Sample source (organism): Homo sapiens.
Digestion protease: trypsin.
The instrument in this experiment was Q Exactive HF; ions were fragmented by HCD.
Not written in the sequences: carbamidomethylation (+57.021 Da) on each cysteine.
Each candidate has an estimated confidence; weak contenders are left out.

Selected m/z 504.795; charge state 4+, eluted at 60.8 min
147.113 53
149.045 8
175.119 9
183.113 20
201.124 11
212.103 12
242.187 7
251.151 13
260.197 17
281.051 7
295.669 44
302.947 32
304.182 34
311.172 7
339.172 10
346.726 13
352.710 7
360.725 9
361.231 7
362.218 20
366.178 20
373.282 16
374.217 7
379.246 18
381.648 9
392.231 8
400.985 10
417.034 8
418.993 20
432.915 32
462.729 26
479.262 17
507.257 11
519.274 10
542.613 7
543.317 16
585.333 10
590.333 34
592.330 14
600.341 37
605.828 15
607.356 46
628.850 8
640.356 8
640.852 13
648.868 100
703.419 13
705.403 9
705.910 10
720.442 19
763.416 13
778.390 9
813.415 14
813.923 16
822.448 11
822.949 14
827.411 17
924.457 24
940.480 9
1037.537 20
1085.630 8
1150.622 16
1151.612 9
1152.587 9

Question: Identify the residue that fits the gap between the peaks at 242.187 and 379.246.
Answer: The peaks are 137.059 apart, matching histidine (H) with residue mass 137.059.

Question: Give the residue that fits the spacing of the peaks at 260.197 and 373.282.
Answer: Peak-to-peak difference 113.085; matches leucine or isoleucine (L/I), residue mass 113.084.

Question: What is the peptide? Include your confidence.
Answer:
#1 KIHIDLPNEQARLDILK, probability 0.99

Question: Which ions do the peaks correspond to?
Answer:
147.113	y1+
212.103	int PN
242.187	b2+
251.151	int IH
260.197	y2+
295.669	b5-NH3++
304.182	b5++
360.725	b6++
361.231	b3-H2O+
362.218	b3-NH3+
366.178	int HID
373.282	y3+
379.246	b3+
432.915	y11+++
479.262	int IHID
543.317	y9++
590.333	b5-NH3+
592.330	y15+++
600.341	y10++
607.356	b5+
640.356	y11-NH3++
648.868	y11++
703.419	b6-NH3+
705.403	y12++
705.910	y12++ isotope
720.442	b6+
822.448	b14++
822.949	b14++ isotope
1085.630	y9+

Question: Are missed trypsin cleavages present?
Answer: 2 (after K1 and R12).

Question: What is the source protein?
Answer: 26S proteasome regulatory subunit 10B (PSMC6, P62333), residues 298 to 314.